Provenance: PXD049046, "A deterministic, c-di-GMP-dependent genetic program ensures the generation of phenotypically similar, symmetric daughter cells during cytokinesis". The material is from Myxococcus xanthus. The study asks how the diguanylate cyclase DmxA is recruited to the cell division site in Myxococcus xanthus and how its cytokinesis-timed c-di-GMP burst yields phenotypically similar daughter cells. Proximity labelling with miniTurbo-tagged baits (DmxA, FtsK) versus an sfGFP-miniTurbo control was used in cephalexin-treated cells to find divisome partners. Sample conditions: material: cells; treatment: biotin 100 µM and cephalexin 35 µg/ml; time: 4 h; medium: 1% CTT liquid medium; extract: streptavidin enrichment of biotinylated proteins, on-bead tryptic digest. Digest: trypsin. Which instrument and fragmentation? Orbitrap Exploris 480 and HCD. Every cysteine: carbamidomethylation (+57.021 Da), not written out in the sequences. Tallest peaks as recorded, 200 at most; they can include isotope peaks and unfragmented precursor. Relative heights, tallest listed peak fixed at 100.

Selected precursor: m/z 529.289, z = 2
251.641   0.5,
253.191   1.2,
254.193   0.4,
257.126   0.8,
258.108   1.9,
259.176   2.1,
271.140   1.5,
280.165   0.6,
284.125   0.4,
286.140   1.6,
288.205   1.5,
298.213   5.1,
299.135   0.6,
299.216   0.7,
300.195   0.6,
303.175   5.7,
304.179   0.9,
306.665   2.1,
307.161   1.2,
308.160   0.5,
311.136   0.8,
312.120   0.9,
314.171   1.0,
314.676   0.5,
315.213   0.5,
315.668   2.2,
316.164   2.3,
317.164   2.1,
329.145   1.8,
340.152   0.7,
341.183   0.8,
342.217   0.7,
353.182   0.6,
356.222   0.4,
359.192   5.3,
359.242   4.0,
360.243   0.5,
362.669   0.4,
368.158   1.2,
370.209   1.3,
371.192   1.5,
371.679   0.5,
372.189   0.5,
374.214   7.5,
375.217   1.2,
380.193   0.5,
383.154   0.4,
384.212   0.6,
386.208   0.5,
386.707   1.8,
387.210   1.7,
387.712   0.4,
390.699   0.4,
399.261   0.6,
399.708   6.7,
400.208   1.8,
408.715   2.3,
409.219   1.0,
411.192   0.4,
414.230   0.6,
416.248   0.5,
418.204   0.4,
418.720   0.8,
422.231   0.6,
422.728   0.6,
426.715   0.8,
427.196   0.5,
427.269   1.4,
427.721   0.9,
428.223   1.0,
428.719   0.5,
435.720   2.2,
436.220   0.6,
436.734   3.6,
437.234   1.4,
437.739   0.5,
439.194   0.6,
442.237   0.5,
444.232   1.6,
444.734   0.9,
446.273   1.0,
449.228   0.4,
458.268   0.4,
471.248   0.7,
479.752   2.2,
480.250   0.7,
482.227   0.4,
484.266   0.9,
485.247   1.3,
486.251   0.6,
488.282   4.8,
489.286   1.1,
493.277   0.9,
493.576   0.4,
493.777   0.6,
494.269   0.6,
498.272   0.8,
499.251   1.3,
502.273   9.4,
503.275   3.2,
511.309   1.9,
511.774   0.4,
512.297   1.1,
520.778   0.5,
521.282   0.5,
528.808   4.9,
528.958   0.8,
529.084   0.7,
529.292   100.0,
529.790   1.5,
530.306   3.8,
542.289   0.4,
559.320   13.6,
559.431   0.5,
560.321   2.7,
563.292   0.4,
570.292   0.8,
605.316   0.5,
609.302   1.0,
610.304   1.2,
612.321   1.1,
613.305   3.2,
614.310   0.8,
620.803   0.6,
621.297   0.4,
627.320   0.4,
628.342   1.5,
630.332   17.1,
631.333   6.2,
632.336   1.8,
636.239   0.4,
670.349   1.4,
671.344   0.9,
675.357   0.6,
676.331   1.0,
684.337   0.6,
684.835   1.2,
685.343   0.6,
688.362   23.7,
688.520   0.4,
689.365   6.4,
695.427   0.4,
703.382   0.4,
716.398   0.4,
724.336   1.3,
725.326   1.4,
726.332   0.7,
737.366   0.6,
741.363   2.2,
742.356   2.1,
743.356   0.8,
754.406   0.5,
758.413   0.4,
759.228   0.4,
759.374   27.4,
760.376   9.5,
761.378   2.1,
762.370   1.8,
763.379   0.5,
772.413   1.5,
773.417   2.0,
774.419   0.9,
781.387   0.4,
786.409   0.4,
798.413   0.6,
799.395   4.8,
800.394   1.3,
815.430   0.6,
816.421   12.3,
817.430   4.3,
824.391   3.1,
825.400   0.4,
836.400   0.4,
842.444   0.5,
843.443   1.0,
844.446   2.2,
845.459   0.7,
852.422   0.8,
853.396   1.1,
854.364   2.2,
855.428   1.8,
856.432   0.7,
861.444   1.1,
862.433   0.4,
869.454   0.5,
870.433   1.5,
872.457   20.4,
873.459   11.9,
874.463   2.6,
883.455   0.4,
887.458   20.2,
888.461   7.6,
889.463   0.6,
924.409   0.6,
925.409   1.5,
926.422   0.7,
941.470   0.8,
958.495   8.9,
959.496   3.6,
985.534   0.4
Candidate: VAAQEAEALR (prob. 90%)
Mods: none; Monoisotopic mass: 1056.5564 Da; Bond coverage: 9 of 9; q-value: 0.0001; From protein: Endonuclease MutS2 (mutS2, A0AAE6G1J7); Protein's organism: Myxococcus xanthus; Precursor neutral mass: 1056.563 Da; Residues the ladder does not order: none
Peak annotations:
AAQ internal	271.140
y5^2	280.165
y2	288.205
AQE-H2O internal	311.136
EAL internal	314.171
AQE internal	329.145
y3-NH3	342.217
b4-NH3	353.182
y3	359.242
y3 isotope	360.243
b4	370.209
y7-H2O^2	399.708
y7-H2O^2 isotope	400.208
y7^2	408.715
y7^2 isotope	409.219
y8-NH3^2	435.720
y8-NH3^2 isotope	436.220
y8^2	444.232
y8^2 isotope	444.734
y9^2	479.752
y9^2 isotope	480.250
b5-NH3	482.227
y4	488.282
y4 isotope	489.286
b5	499.251
precursor-NH3^2	520.778
precursor-NH3^2 isotope	521.282
y5-NH3	542.289
y5	559.320
y5 isotope	560.321
b6	570.292
y6-H2O	670.349
y6-NH3	671.344
y6	688.362
y6 isotope	689.365
y7-H2O	798.413
y7-NH3	799.395
y7-NH3 isotope	800.394
y7	816.421
y7 isotope	817.430
y8-H2O	869.454
y8-NH3	870.433
b9	883.455
y8	887.458
y8 isotope	888.461
y8 2nd isotope	889.463
y9-NH3	941.470
y9	958.495
y9 isotope	959.496